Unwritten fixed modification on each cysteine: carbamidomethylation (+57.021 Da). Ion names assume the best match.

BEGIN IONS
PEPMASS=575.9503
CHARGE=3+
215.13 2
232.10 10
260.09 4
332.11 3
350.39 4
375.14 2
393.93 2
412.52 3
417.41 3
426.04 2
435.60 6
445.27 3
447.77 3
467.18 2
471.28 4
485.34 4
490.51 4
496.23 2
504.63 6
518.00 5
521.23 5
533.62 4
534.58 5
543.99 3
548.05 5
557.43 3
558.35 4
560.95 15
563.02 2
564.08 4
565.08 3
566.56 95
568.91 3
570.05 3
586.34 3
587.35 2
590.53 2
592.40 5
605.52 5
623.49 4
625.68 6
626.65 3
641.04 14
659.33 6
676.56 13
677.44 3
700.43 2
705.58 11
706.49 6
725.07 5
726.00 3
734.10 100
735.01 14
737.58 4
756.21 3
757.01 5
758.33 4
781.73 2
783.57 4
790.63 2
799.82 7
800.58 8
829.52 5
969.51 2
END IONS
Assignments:
590.53,y5
737.58,y6 +F
641.04,y11++
676.56,y12++ +A
734.10,y13++ +D
260.09,b2 +CV
375.14,b3 +D
232.10,a2
Potential peptides:
1. CVDAADDEIFKLTTK (very high)
Calculated mass: 1724.8291 Da
Precursor error: -0.0 ppm
Matched intensity: 31%
Protein match: ATP synthase gamma chain, chloroplastic (ATPC, P12113)
Protein positions: 239-253
Taxon: Chlamydomonas reinhardtii
Measured neutral mass: 1724.829 Da
Residues whose order the peaks leave open: C1-V2, A5-I9, K11-K15

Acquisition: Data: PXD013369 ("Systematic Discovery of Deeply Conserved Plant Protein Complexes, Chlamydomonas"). organism=Chlamydomonas reinhardtii. Sample conditions: run type: fraction series; strain: UTEX 2337 (cell wall-less); material: whole cells; extract: nuclear extract (CelLytic PN kit); method: size exclusion fractionation (BioSep-SEC-s4000), Orbitrap Fusion; fraction: 27. The proteins underwent trypsin digestion. Fragment tolerance: 0.5 m/z.